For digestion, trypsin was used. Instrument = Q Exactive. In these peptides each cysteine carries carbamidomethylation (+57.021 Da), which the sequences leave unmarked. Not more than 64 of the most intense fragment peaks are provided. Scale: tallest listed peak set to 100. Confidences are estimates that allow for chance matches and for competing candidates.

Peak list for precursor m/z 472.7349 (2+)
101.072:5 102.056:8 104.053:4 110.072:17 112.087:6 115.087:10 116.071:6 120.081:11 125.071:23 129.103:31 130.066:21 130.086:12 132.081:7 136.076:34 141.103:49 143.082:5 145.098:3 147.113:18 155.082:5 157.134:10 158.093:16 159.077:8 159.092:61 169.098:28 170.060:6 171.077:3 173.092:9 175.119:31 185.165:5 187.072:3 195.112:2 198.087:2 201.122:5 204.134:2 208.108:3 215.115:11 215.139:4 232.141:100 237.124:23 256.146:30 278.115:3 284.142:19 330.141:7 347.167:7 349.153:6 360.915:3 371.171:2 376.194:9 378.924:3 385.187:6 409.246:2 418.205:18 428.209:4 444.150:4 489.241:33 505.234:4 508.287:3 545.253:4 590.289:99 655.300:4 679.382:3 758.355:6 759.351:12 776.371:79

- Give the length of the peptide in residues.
  Number of residues: 9.

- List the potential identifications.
  * APWTAADGR [0.99]

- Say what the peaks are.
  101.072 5 unknown
102.056 8 unknown
104.053 4 unknown
110.072 17 unknown
112.087 6 immonium R-17
115.087 10 internal-AA-28
116.071 6 unknown
120.081 11 unknown
125.071 23 unknown
129.103 31 unknown
130.066 21 unknown
130.086 12 unknown
132.081 7 unknown
136.076 34 unknown
141.103 49 a2
143.082 5 internal-AA
145.098 3 internal-TA-28
147.113 18 unknown
155.082 5 internal-TA-18
157.134 10 unknown
158.093 16 y1-17
159.077 8 internal-AD-28
159.092 61 immonium W
169.098 28 b2
170.060 6 unknown
171.077 3 unknown
173.092 9 internal-TA
175.119 31 y1
185.165 5 unknown
187.072 3 internal-AD
195.112 2 unknown
198.087 2 unknown
201.122 5 unknown
204.134 2 unknown
208.108 3 unknown
215.115 11 y2-17
215.139 4 unknown
232.141 100 y2
237.124 23 unknown
256.146 30 internal-PW-28
278.115 3 unknown
284.142 19 internal-PW
330.141 7 y3-17
347.167 7 y3
349.153 6 unknown
360.915 3 unknown
371.171 2 unknown
376.194 9 unknown
378.924 3 unknown
385.187 6 internal-PWT
409.246 2 unknown
418.205 18 y4
428.209 4 y8-18^2
444.150 4 unknown
489.241 33 y5
505.234 4 unknown
508.287 3 unknown
545.253 4 unknown
590.289 99 y6
655.300 4 unknown
679.382 3 unknown
758.355 6 y7-18
759.351 12 y7-17
776.371 79 y7

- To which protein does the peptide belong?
  Probable sugar-binding periplasmic protein (HMPREF9195_00152, A0AA87NSF0, Treponema medium), residues 127 to 135.

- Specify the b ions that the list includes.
  b2.

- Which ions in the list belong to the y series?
  y1, y2, y3, y4, y5, y6 and y7.